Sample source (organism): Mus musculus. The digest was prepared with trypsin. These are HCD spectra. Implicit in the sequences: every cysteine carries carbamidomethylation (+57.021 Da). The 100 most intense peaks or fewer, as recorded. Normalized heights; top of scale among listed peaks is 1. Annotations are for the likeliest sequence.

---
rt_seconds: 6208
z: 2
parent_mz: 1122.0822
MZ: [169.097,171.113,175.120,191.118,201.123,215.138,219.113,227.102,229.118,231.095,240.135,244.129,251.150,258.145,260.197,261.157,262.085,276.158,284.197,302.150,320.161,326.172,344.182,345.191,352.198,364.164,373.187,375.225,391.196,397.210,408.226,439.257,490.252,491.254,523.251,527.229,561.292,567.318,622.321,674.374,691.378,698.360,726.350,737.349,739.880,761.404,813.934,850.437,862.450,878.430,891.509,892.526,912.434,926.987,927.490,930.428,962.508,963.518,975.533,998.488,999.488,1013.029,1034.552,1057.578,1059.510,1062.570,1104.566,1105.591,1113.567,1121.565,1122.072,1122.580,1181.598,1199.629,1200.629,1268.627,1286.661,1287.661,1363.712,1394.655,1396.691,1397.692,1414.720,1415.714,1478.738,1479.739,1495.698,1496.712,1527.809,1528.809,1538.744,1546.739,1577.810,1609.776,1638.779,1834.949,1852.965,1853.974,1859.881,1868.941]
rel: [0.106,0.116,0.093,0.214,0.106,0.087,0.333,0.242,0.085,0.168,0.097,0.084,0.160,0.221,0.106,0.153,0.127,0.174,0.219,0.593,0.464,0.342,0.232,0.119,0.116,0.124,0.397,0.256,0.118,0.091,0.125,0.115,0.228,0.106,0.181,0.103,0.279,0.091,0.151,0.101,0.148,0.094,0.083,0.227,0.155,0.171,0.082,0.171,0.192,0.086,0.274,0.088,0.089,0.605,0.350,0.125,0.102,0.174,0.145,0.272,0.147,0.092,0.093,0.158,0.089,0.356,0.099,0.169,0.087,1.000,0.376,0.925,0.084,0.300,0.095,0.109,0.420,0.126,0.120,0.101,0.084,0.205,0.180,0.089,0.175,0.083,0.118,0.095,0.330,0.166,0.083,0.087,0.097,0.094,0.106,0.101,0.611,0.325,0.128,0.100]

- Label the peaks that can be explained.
  276.158 = y2, 375.225 = y3, 490.252 = y4, 561.292 = y5, 674.374 = y6, 761.404 = y7, 862.450 = y8, 975.533 = y9, 1062.570 = y10, 1199.629 = y11, 1286.661 = y12, 1414.720 = y13, 1527.809 = y14, 813.934 = y15 2+, 1852.965 = y17, 926.987 = y17 2+, 962.508 = y18 2+, 1013.029 = y19 2+, 219.113 = b2, 320.161 = b3, 391.196 = b4, 1181.598 = b11, 1268.627 = b12, 1868.941 = b18, 258.145 = y2-H2O, 1397.692 = y13-NH3, 1834.949 = y17-H2O, 302.150 = b3-H2O, 373.187 = b4-H2O, 698.360 = b7-H2O, 1363.712 = b13-H2O, 191.118 = a2, 169.097 = int AP, 201.123 = int SL, 215.138 = int LT, 227.102 = int PE, 229.118 = int EV, 326.172 = int PEV, 397.210 = int APEV, 439.257 = int PEVL, 567.318 = int PEVLQ, 491.254 = y4 13C, 927.490 = y17 2+ 13C, 1200.629 = y11 13C, 1287.661 = y12 13C, 1415.714 = y13 13C, 1528.809 = y14 13C, 1853.974 = y17 13C

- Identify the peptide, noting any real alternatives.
  AFTAPEVLQSHSLTSLADVEK - 0.99

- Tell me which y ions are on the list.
  y2, y3, y4, y5, y6, y7, y8, y9, y10, y11, y12, y13, y14, y15, y17, y18 and y19.